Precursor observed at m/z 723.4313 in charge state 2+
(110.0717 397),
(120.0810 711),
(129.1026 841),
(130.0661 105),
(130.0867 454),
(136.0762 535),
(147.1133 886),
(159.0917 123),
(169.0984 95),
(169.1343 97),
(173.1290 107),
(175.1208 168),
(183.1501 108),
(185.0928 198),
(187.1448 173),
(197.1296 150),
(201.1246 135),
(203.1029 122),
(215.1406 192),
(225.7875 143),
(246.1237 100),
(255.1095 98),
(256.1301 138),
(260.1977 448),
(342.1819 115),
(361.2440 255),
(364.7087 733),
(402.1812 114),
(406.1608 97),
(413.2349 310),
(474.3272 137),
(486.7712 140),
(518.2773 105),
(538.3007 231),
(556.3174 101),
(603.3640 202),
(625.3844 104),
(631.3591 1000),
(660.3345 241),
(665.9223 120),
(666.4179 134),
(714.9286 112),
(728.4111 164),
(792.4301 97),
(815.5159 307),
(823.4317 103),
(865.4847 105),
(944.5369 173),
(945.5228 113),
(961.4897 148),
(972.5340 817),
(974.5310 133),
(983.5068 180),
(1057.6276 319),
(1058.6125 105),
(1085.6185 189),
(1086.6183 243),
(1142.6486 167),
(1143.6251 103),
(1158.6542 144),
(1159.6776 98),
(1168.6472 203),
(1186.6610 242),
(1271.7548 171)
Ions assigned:
y1	147.1133
y2	260.1977
y3	361.2440
y4	474.3272
y11++	665.9223
b4	518.2773
b5	631.3591
b6	728.4111
b6++	364.7087
b7++	413.2349
b8	972.5340
b8++	486.7712
b9	1085.6185
b10	1186.6610
y1-H2O	129.1026
y1-NH3	130.0867
b2-NH3	255.1095
b3-NH3	402.1812
b10-H2O	1168.6472
a5	603.3640
a8	944.5369
a9	1057.6276
int LT-CO	187.1448
int LT-H2O	197.1296
int LT	215.1406
int PPF	342.1819
int PPFLT	556.3174
F immonium	120.0810
y11++ isotope	666.4179
b9 isotope	1086.6183
Peptide call: N[+0.9840]RFVLPPFLTLK, probability 99%
Molecular formula: C71H112N16O16; Intensity explained: 65%; Cleavages seen: 9 of 11; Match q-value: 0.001; Order not fixed by the main ion series: R2-V4

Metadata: Digested with trypsin. The peptide ions were fragmented by HCD.